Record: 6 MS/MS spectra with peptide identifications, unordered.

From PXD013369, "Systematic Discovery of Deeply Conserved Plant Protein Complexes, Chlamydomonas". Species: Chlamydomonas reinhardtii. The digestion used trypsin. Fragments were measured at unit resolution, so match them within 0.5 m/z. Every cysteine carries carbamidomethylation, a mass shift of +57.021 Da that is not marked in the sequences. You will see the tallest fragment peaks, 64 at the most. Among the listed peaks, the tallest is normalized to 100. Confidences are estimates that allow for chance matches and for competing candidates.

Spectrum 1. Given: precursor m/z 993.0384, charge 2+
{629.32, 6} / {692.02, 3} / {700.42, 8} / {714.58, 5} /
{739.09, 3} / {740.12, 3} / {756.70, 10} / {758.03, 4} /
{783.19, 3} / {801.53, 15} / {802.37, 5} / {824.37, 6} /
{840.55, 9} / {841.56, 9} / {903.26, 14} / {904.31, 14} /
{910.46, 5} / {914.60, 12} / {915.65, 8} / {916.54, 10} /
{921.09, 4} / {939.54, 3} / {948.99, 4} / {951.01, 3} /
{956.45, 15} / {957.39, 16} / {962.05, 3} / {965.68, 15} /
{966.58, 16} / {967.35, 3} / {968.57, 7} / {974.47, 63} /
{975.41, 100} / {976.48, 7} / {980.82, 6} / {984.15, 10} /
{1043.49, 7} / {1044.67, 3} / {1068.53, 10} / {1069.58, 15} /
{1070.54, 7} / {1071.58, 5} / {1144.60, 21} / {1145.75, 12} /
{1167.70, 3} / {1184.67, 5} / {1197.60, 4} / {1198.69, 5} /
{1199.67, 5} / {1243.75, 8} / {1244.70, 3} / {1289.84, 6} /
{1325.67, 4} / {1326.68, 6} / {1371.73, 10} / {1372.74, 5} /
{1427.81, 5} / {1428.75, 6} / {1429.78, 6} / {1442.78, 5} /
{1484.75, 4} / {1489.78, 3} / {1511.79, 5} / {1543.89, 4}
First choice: QAELTAQVTELTAQLAAAR, probability 0.99
Modifications: none; Error: +1.7 ppm
Annotation:
{629.32, 6} <y6> / {692.02, 3} <?> / {700.42, 8} <y7> / {714.58, 5} <?> /
{739.09, 3} <?> / {740.12, 3} <?> / {756.70, 10} <?> / {758.03, 4} <?> /
{783.19, 3} <?> / {801.53, 15} <y8> / {802.37, 5} <y8 M+1> / {824.37, 6} <b8-NH3> /
{840.55, 9} <?> / {841.56, 9} <b8> / {903.26, 14} <?> / {904.31, 14} <?> /
{910.46, 5} <?> / {914.60, 12} <y9> / {915.65, 8} <y9 M+1> / {916.54, 10} <?> /
{921.09, 4} <?> / {939.54, 3} <?> / {948.99, 4} <?> / {951.01, 3} <?> /
{956.45, 15} <?> / {957.39, 16} <?> / {962.05, 3} <?> / {965.68, 15} <?> /
{966.58, 16} <?> / {967.35, 3} <?> / {968.57, 7} <?> / {974.47, 63} <?> /
{975.41, 100} <?> / {976.48, 7} <?> / {980.82, 6} <?> / {984.15, 10} <precursor-H2O 2+> /
{1043.49, 7} <?> / {1044.67, 3} <?> / {1068.53, 10} <?> / {1069.58, 15} <?> /
{1070.54, 7} <?> / {1071.58, 5} <?> / {1144.60, 21} <y11> / {1145.75, 12} <y11 M+1> /
{1167.70, 3} <b11-NH3> / {1184.67, 5} <b11> / {1197.60, 4} <?> / {1198.69, 5} <?> /
{1199.67, 5} <?> / {1243.75, 8} <y12> / {1244.70, 3} <y12 M+1> / {1289.84, 6} <?> /
{1325.67, 4} <?> / {1326.68, 6} <?> / {1371.73, 10} <y13> / {1372.74, 5} <y13 M+1> /
{1427.81, 5} <?> / {1428.75, 6} <?> / {1429.78, 6} <?> / {1442.78, 5} <y14> /
{1484.75, 4} <b14> / {1489.78, 3} <?> / {1511.79, 5} <?> / {1543.89, 4} <y15>

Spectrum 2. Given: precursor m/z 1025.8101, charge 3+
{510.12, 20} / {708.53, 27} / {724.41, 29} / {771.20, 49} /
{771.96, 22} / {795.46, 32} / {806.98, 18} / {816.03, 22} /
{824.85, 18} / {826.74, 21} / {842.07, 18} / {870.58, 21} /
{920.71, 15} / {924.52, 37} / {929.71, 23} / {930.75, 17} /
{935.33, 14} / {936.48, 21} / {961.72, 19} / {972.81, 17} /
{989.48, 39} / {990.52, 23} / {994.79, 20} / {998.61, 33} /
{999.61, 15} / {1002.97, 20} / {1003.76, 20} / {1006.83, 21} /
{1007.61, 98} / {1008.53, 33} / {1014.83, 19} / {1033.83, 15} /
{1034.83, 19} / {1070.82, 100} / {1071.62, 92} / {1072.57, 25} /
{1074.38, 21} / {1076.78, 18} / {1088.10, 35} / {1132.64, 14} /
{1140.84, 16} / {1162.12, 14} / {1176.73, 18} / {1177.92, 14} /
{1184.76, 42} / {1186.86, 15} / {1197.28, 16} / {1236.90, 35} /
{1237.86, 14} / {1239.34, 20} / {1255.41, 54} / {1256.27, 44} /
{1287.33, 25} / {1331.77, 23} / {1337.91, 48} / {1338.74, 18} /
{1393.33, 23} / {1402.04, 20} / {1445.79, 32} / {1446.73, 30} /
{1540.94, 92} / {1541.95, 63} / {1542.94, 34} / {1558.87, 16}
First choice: CLQTTGCDPNKNKINFLFEAGEMTMR, probability 0.99
Modifications: only the fixed ones; Error: +0.1 ppm
Annotation:
{510.12, 20} <?> / {708.53, 27} <?> / {724.41, 29} <y6> / {771.20, 49} <?> /
{771.96, 22} <?> / {795.46, 32} <y7> / {806.98, 18} <b14-H2O 2+> / {816.03, 22} <b14 2+> /
{824.85, 18} <y21 3+> / {826.74, 21} <?> / {842.07, 18} <?> / {870.58, 21} <?> /
{920.71, 15} <?> / {924.52, 37} <y8> / {929.71, 23} <?> / {930.75, 17} <?> /
{935.33, 14} <?> / {936.48, 21} <b8> / {961.72, 19} <?> / {972.81, 17} <y25 3+> /
{989.48, 39} <?> / {990.52, 23} <?> / {994.79, 20} <?> / {998.61, 33} <?> /
{999.61, 15} <?> / {1002.97, 20} <b17 2+> / {1003.76, 20} <?> / {1006.83, 21} <?> /
{1007.61, 98} <?> / {1008.53, 33} <?> / {1014.83, 19} <?> / {1033.83, 15} <?> /
{1034.83, 19} <?> / {1070.82, 100} <y18 2+> / {1071.62, 92} <y9> / {1072.57, 25} <y9 M+1> /
{1074.38, 21} <?> / {1076.78, 18} <b18 2+> / {1088.10, 35} <?> / {1132.64, 14} <?> /
{1140.84, 16} <?> / {1162.12, 14} <?> / {1176.73, 18} <b20 2+> / {1177.92, 14} <?> /
{1184.76, 42} <y10> / {1186.86, 15} <?> / {1197.28, 16} <?> / {1236.90, 35} <y21 2+> /
{1237.86, 14} <?> / {1239.34, 20} <?> / {1255.41, 54} <?> / {1256.27, 44} <?> /
{1287.33, 25} <y22 2+> / {1331.77, 23} <y11> / {1337.91, 48} <y23 2+> / {1338.74, 18} <?> /
{1393.33, 23} <?> / {1402.04, 20} <y24 2+> / {1445.79, 32} <y12> / {1446.73, 30} <y12 M+1> /
{1540.94, 92} <?> / {1541.95, 63} <?> / {1542.94, 34} <?> / {1558.87, 16} <y13>

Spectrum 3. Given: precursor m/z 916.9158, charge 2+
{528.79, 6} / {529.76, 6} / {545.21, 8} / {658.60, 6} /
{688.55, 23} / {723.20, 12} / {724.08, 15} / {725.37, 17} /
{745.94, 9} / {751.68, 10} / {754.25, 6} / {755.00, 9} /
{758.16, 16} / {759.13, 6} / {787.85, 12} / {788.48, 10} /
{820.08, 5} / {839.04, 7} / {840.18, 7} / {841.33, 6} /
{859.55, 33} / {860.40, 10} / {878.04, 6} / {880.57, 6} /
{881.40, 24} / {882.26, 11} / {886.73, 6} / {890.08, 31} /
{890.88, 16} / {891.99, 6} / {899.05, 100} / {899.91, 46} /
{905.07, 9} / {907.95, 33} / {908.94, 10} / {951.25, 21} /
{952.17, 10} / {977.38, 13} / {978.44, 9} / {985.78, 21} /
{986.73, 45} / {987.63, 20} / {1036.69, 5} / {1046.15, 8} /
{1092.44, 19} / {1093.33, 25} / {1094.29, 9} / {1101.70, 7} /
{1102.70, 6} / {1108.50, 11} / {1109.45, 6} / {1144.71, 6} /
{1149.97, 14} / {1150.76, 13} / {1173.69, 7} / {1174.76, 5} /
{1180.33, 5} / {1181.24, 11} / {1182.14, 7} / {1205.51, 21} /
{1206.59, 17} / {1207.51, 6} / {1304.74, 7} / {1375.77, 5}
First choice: DGGIDAVIDHDGGFMASR, probability 0.99
Modifications: none; Error: +0.6 ppm
Annotation:
{528.79, 6} <?> / {529.76, 6} <?> / {545.21, 8} <?> / {658.60, 6} <?> /
{688.55, 23} <y13 2+> / {723.20, 12} <b8-H2O> / {724.08, 15} <?> / {725.37, 17} <y7> /
{745.94, 9} <y14 2+> / {751.68, 10} <?> / {754.25, 6} <?> / {755.00, 9} <?> /
{758.16, 16} <?> / {759.13, 6} <?> / {787.85, 12} <?> / {788.48, 10} <?> /
{820.08, 5} <?> / {839.04, 7} <?> / {840.18, 7} <?> / {841.33, 6} <?> /
{859.55, 33} <y17 2+> / {860.40, 10} <?> / {878.04, 6} <?> / {880.57, 6} <?> /
{881.40, 24} <?> / {882.26, 11} <?> / {886.73, 6} <?> / {890.08, 31} <?> /
{890.88, 16} <?> / {891.99, 6} <?> / {899.05, 100} <?> / {899.91, 46} <?> /
{905.07, 9} <?> / {907.95, 33} <precursor-H2O 2+> / {908.94, 10} <?> / {951.25, 21} <?> /
{952.17, 10} <?> / {977.38, 13} <y9> / {978.44, 9} <y9 M+1> / {985.78, 21} <?> /
{986.73, 45} <?> / {987.63, 20} <?> / {1036.69, 5} <?> / {1046.15, 8} <?> /
{1092.44, 19} <y10> / {1093.33, 25} <?> / {1094.29, 9} <?> / {1101.70, 7} <?> /
{1102.70, 6} <?> / {1108.50, 11} <b11> / {1109.45, 6} <b11 M+1> / {1144.71, 6} <?> /
{1149.97, 14} <?> / {1150.76, 13} <?> / {1173.69, 7} <?> / {1174.76, 5} <?> /
{1180.33, 5} <?> / {1181.24, 11} <?> / {1182.14, 7} <?> / {1205.51, 21} <y11> /
{1206.59, 17} <y11 M+1> / {1207.51, 6} <?> / {1304.74, 7} <y12> / {1375.77, 5} <y13>

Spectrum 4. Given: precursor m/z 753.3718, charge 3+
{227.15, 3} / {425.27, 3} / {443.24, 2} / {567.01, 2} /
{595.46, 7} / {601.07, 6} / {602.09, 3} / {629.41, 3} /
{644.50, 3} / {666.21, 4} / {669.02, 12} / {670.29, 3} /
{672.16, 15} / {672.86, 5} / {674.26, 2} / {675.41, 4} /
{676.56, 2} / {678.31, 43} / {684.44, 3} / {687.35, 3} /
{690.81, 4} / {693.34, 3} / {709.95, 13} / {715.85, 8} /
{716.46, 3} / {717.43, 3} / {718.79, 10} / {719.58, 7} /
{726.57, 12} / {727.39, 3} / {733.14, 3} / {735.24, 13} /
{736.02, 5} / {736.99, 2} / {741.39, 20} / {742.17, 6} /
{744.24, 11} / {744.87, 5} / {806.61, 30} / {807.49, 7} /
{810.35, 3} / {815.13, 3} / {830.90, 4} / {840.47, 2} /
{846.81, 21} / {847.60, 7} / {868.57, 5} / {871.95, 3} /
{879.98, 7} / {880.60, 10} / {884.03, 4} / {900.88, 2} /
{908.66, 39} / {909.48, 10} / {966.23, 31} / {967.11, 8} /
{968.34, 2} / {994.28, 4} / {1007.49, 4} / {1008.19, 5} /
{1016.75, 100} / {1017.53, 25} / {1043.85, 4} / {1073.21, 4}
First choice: ILTDGFCDFGGATYRPNVVR, probability 0.99
Modifications: only the fixed ones; Error: -0.6 ppm
Annotation:
{227.15, 3} <b2> / {425.27, 3} <b4-H2O> / {443.24, 2} <b4> / {567.01, 2} <y10 2+> /
{595.46, 7} <y11 2+> / {601.07, 6} <?> / {602.09, 3} <?> / {629.41, 3} <b6-H2O> /
{644.50, 3} <?> / {666.21, 4} <?> / {669.02, 12} <y12 2+> / {670.29, 3} <?> /
{672.16, 15} <y18-H2O 3+> / {672.86, 5} <?> / {674.26, 2} <?> / {675.41, 4} <?> /
{676.56, 2} <?> / {678.31, 43} <b13 2+ or y18 3+> / {684.44, 3} <?> / {687.35, 3} <?> /
{690.81, 4} <?> / {693.34, 3} <?> / {709.95, 13} <y19-H2O 3+> / {715.85, 8} <?> /
{716.46, 3} <?> / {717.43, 3} <?> / {718.79, 10} <?> / {719.58, 7} <?> /
{726.57, 12} <y13 2+> / {727.39, 3} <?> / {733.14, 3} <?> / {735.24, 13} <?> /
{736.02, 5} <?> / {736.99, 2} <?> / {741.39, 20} <?> / {742.17, 6} <?> /
{744.24, 11} <?> / {744.87, 5} <?> / {806.61, 30} <y14 2+> / {807.49, 7} <?> /
{810.35, 3} <?> / {815.13, 3} <?> / {830.90, 4} <?> / {840.47, 2} <?> /
{846.81, 21} <?> / {847.60, 7} <?> / {868.57, 5} <?> / {871.95, 3} <?> /
{879.98, 7} <y15 2+> / {880.60, 10} <?> / {884.03, 4} <?> / {900.88, 2} <?> /
{908.66, 39} <y16 2+> / {909.48, 10} <?> / {966.23, 31} <y17 2+> / {967.11, 8} <?> /
{968.34, 2} <?> / {994.28, 4} <?> / {1007.49, 4} <?> / {1008.19, 5} <?> /
{1016.75, 100} <y18 2+> / {1017.53, 25} <?> / {1043.85, 4} <?> / {1073.21, 4} <y19 2+>

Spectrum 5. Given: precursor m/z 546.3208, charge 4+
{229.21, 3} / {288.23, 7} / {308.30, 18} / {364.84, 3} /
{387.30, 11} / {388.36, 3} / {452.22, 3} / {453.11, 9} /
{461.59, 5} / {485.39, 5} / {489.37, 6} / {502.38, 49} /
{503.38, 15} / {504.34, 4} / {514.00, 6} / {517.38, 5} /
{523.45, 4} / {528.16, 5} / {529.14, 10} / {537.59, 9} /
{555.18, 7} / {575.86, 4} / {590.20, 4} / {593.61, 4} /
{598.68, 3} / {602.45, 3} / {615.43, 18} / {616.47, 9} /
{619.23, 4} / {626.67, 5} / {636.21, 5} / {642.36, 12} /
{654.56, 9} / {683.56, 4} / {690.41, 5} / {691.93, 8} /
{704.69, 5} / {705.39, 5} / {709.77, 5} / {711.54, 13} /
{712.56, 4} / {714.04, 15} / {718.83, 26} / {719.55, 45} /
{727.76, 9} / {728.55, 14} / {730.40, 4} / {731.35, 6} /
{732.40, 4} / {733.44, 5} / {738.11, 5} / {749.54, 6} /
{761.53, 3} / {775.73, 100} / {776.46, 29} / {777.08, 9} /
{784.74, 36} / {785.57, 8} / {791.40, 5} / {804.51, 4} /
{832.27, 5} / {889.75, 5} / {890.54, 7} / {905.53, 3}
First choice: EFIKDLEAARPLAIIDVIR, probability 0.99
Modifications: none; Error: +0.9 ppm
Annotation:
{229.21, 3} <?> / {288.23, 7} <y2> / {308.30, 18} <y5 2+ or b5-H2O 2+> / {364.84, 3} <?> /
{387.30, 11} <y3> / {388.36, 3} <y3 M+1> / {452.22, 3} <?> / {453.11, 9} <?> /
{461.59, 5} <?> / {485.39, 5} <?> / {489.37, 6} <?> / {502.38, 49} <y4> /
{503.38, 15} <y4 M+1> / {504.34, 4} <?> / {514.00, 6} <?> / {517.38, 5} <?> /
{523.45, 4} <?> / {528.16, 5} <?> / {529.14, 10} <?> / {537.59, 9} <?> /
{555.18, 7} <?> / {575.86, 4} <?> / {590.20, 4} <?> / {593.61, 4} <?> /
{598.68, 3} <?> / {602.45, 3} <?> / {615.43, 18} <y5> / {616.47, 9} <y5 M+1> /
{619.23, 4} <?> / {626.67, 5} <?> / {636.21, 5} <?> / {642.36, 12} <?> /
{654.56, 9} <y12 2+> / {683.56, 4} <?> / {690.41, 5} <?> / {691.93, 8} <?> /
{704.69, 5} <?> / {705.39, 5} <?> / {709.77, 5} <?> / {711.54, 13} <y6-NH3> /
{712.56, 4} <y6-NH3 M+1> / {714.04, 15} <?> / {718.83, 26} <y13 2+ or b13-H2O 2+> / {719.55, 45} <?> /
{727.76, 9} <b13 2+> / {728.55, 14} <y6> / {730.40, 4} <?> / {731.35, 6} <?> /
{732.40, 4} <?> / {733.44, 5} <?> / {738.11, 5} <?> / {749.54, 6} <?> /
{761.53, 3} <?> / {775.73, 100} <y14 2+> / {776.46, 29} <?> / {777.08, 9} <?> /
{784.74, 36} <b14 2+> / {785.57, 8} <?> / {791.40, 5} <?> / {804.51, 4} <?> /
{832.27, 5} <?> / {889.75, 5} <?> / {890.54, 7} <?> / {905.53, 3} <?>

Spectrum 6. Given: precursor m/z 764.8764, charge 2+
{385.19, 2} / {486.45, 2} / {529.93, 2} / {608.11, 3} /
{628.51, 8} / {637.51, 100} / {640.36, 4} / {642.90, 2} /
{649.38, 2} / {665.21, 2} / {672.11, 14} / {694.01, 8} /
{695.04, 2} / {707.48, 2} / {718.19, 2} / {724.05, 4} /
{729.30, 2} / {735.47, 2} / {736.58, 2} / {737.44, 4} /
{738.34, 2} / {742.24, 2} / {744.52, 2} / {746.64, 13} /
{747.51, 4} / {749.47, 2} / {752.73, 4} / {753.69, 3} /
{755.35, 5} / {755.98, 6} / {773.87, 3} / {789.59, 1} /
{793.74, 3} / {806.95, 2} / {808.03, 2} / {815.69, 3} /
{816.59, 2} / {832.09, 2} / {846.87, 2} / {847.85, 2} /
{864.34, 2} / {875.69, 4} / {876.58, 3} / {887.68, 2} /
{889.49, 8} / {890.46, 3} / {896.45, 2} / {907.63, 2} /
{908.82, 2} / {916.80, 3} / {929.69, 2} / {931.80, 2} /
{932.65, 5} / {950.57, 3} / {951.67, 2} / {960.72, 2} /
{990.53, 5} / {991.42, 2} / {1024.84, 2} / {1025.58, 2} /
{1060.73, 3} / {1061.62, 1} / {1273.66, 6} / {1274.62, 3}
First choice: AAIPWTPEDMEIR, probability 0.98
Modifications: none; Error: -0.6 ppm
Annotation:
{385.19, 2} <?> / {486.45, 2} <?> / {529.93, 2} <?> / {608.11, 3} <?> /
{628.51, 8} <y10-H2O 2+> / {637.51, 100} <y10 2+> / {640.36, 4} <b6> / {642.90, 2} <?> /
{649.38, 2} <?> / {665.21, 2} <?> / {672.11, 14} <?> / {694.01, 8} <y11 2+> /
{695.04, 2} <?> / {707.48, 2} <?> / {718.19, 2} <?> / {724.05, 4} <?> /
{729.30, 2} <?> / {735.47, 2} <?> / {736.58, 2} <?> / {737.44, 4} <b7> /
{738.34, 2} <b7 M+1> / {742.24, 2} <?> / {744.52, 2} <?> / {746.64, 13} <?> /
{747.51, 4} <?> / {749.47, 2} <?> / {752.73, 4} <?> / {753.69, 3} <?> /
{755.35, 5} <?> / {755.98, 6} <precursor-H2O 2+> / {773.87, 3} <?> / {789.59, 1} <?> /
{793.74, 3} <?> / {806.95, 2} <?> / {808.03, 2} <?> / {815.69, 3} <?> /
{816.59, 2} <?> / {832.09, 2} <?> / {846.87, 2} <?> / {847.85, 2} <?> /
{864.34, 2} <?> / {875.69, 4} <?> / {876.58, 3} <?> / {887.68, 2} <?> /
{889.49, 8} <y7> / {890.46, 3} <y7 M+1> / {896.45, 2} <?> / {907.63, 2} <?> /
{908.82, 2} <?> / {916.80, 3} <?> / {929.69, 2} <?> / {931.80, 2} <?> /
{932.65, 5} <?> / {950.57, 3} <?> / {951.67, 2} <?> / {960.72, 2} <?> /
{990.53, 5} <y8> / {991.42, 2} <y8 M+1> / {1024.84, 2} <?> / {1025.58, 2} <?> /
{1060.73, 3} <?> / {1061.62, 1} <?> / {1273.66, 6} <y10> / {1274.62, 3} <y10 M+1>